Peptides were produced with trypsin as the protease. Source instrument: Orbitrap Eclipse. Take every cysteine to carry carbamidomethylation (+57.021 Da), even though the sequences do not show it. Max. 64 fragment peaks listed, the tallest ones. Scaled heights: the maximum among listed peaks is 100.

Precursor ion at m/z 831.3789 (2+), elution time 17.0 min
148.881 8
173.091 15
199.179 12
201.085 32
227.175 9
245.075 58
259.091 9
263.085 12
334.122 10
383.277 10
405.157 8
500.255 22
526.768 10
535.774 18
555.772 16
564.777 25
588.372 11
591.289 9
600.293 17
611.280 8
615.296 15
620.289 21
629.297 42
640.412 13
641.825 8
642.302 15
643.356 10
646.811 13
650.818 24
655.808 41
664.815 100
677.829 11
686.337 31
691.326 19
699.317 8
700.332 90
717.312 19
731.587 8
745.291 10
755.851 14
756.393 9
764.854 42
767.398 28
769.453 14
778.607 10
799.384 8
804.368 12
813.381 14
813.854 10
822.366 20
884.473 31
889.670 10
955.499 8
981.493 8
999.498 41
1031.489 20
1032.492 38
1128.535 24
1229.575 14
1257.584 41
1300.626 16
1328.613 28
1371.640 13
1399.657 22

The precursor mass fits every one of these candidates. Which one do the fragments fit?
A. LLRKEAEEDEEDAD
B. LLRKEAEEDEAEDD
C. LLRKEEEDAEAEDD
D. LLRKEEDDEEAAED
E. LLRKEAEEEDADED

D; LLRKEEDDEEAAED. Totals of matched b and y ions: 4 for A, 4 for B, 5 for C, 19 for D and 7 for E.

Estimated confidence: 0.99
Interpreted peaks: 173.091 [internal-EA-CO], 199.179 [a(2)], 201.085 [internal-EA], 227.175 [b(2)], 245.075 [y(2)-H2O], 259.091 [internal-EE], 263.085 [y(2)], 334.122 [y(3)], 383.277 [b(3)], 405.157 [y(4)], 500.255 [b(8)^2], 555.772 [b(9)-H2O^2], 564.777 [b(9)^2], 620.289 [b(10)-H2O^2], 629.297 [b(10)^2], 640.412 [b(5)], 655.808 [b(11)-H2O^2], 664.815 [b(11)^2], 691.326 [b(12)-H2O^2], 700.332 [b(12)^2], 755.851 [b(13)-H2O^2], 764.854 [b(13)^2], 769.453 [b(6)], 822.366 [prec-H2O^2], 884.473 [b(7)], 981.493 [b(8)-H2O], 999.498 [b(8)], 1128.535 [b(9)], 1257.584 [b(10)], 1300.626 [a(11)], 1328.613 [b(11)], 1399.657 [b(12)]